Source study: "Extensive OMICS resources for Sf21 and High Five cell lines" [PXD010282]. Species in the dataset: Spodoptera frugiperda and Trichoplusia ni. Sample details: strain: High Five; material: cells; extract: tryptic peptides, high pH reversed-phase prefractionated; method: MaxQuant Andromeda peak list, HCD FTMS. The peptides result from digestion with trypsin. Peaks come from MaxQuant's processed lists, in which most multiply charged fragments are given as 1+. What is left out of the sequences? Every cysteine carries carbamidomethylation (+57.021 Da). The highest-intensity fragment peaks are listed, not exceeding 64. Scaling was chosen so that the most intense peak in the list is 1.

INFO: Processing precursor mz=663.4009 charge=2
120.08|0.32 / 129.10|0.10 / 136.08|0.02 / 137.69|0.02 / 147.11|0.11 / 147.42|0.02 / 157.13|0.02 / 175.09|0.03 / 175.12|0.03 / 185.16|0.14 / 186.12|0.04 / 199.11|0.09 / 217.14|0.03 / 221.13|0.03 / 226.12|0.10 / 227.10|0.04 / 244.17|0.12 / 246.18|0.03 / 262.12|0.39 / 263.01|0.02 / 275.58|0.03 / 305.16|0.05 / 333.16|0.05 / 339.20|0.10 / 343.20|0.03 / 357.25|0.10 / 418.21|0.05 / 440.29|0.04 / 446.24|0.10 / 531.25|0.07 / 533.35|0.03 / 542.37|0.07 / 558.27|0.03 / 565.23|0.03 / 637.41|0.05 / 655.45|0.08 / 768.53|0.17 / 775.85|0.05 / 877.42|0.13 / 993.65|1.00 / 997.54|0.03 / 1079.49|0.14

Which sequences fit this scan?
GGFAPQIIGKPIK (secure)

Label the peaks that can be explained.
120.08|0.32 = immonium F / 129.10|0.10 = y1-H2O / 136.08|0.02 = none / 137.69|0.02 = none / 147.11|0.11 = y1 / 147.42|0.02 = none / 157.13|0.02 = none / 175.09|0.03 = none / 175.12|0.03 = none / 185.16|0.14 = none / 186.12|0.04 = GK internal / 199.11|0.09 = none / 217.14|0.03 = none / 221.13|0.03 = none / 226.12|0.10 = PQ internal / 227.10|0.04 = none / 244.17|0.12 = none / 246.18|0.03 = none / 262.12|0.39 = b3 / 263.01|0.02 = none / 275.58|0.03 = none / 305.16|0.05 = a4 / 333.16|0.05 = b4 / 339.20|0.10 = PQI internal / 343.20|0.03 = none / 357.25|0.10 = y3 / 418.21|0.05 = none / 440.29|0.04 = y8-NH3++ / 446.24|0.10 = none / 531.25|0.07 = none / 533.35|0.03 = none / 542.37|0.07 = y5 / 558.27|0.03 = b6 / 565.23|0.03 = none / 637.41|0.05 = none / 655.45|0.08 = y6 / 768.53|0.17 = y7 / 775.85|0.05 = none / 877.42|0.13 = none / 993.65|1.00 = y9 / 997.54|0.03 = none / 1079.49|0.14 = none

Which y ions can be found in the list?
y1, y3, y5, y6, y7 and y9.